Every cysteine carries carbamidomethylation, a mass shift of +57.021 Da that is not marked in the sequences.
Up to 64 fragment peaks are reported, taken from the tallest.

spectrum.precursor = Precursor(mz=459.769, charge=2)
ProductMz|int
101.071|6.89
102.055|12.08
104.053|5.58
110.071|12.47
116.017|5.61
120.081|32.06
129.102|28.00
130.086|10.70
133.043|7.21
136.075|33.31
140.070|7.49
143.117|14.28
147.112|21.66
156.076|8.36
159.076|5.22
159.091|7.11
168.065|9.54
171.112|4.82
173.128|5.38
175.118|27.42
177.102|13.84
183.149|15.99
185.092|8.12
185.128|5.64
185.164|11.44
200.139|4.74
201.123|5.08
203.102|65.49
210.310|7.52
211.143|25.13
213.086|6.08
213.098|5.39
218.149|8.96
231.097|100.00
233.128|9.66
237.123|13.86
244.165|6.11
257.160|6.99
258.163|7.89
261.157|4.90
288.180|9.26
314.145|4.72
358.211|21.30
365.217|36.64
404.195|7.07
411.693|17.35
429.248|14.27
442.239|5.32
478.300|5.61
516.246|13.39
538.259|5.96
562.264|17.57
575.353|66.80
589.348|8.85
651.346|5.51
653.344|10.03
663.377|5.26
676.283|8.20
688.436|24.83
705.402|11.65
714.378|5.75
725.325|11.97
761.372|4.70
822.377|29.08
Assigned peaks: y(1) +K 147.112; y(2) +A 218.149; y(3) +F 365.217; y(4) +I 478.300; y(5) +P 575.353; y(5)++ 288.180; y(6) +I 688.436; b(2) +TE 231.097; y(1)-H2O 129.102; y(1)-NH3 130.086; y(2)-H2O 200.139; y(2)-NH3 201.123; b(2)-H2O 213.086; a(2) 203.102; int IP-CO 183.149; int IP 211.143; int IF 261.157; int PIF 358.211; int PIFA 429.248; Imm-E 102.055; Imm-F 120.081
Potential peptides: {"TEIPIFAK": "99%"}
Mods: none
Calculated mass: 917.5222 Da
Explained intensity: 55%
Backbone bonds with an ion: 6 of 7
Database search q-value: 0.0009
Residues the ladder does not order: T1-E2

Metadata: The biological material was derived from Actinia fragacea. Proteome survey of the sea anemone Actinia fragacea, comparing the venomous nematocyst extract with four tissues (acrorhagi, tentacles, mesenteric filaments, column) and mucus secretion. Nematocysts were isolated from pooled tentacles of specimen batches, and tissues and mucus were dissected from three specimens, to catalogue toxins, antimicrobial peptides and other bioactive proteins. Recorded for this sample: material: nematocysts; extract: SDT buffer protein extract, trypsin digest. Peptides were generated by digestion with trypsin. Measurements were performed with Q Exactive HF as the instrument.